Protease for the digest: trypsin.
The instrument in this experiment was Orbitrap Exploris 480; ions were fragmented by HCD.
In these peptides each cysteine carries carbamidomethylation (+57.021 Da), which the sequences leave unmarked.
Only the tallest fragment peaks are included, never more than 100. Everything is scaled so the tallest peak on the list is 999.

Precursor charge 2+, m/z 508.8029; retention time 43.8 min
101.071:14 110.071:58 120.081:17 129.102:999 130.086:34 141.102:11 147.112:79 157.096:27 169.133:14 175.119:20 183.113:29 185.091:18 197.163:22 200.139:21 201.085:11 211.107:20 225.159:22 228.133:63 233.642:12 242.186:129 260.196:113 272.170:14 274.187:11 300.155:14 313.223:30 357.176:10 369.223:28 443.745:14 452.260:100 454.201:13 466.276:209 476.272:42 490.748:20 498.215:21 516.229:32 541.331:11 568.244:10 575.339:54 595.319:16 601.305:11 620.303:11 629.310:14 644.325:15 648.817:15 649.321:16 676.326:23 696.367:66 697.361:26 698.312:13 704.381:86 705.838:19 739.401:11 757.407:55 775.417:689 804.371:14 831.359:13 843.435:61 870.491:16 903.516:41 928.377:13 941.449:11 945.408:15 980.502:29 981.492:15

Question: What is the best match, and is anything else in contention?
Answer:
1. LKAEVSELK: confident, 99%

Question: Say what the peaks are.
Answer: 129.102 is y1-H2O; 775.417 is y7; 242.186 is b2; 260.196 is y2; 452.260 is y8 2+; 704.381 is y6; 147.112 is y1; 757.407 is b7; 575.339 is y5; 476.272 is y4; 903.516 is y8; 130.086 is y1-NH3; 313.223 is b3; 225.159 is b2-NH3; 200.139 is int(KA); 870.491 is b8; 300.155 is int(AEV); 443.745 is y8-NH3 2+; 201.085 is int(AE); 739.401 is b7-H2O; 541.331 is b5
Apparently also in the isolation window: INSTQHFTEPPPR (3+, m/z 508.59): 175.119 is y1; 228.133 is b2; 272.170 is y2; 369.223 is y3; 466.276 is y4; 595.319 is y5; 696.367 is y6; 843.435 is y7